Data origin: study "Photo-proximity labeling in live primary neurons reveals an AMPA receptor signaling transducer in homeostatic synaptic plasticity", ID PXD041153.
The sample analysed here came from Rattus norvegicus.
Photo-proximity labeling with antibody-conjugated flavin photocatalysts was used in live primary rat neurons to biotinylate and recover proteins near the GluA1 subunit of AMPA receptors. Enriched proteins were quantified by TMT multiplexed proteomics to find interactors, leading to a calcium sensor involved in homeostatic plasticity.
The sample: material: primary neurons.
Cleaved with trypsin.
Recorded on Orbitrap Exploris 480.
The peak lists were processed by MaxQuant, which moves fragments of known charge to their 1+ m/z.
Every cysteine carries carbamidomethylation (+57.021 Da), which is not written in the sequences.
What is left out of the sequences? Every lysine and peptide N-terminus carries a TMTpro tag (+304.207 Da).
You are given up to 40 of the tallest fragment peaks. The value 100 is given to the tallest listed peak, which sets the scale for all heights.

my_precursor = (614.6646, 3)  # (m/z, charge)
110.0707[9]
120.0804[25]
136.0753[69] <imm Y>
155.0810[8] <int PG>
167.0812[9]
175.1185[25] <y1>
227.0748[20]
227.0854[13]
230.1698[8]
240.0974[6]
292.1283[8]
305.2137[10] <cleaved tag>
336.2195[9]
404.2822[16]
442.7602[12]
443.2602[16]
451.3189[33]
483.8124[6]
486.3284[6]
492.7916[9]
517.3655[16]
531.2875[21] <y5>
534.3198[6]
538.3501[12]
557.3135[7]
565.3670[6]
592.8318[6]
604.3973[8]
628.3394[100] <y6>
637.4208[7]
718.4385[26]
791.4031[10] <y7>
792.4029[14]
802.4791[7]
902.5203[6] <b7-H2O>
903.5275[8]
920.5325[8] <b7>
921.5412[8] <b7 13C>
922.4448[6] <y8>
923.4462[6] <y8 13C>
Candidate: LLSGGSTMYPGIADR
Confidence: good
PTMs: only the fixed ones
Theoretical neutral mass: 1840.9678 Da
Share of listed intensity explained: 46%
Cleavages seen: 5 of 14
Precursor neutral mass: 1840.972 Da
Residues the ladder does not order: L1-T7, G11-D14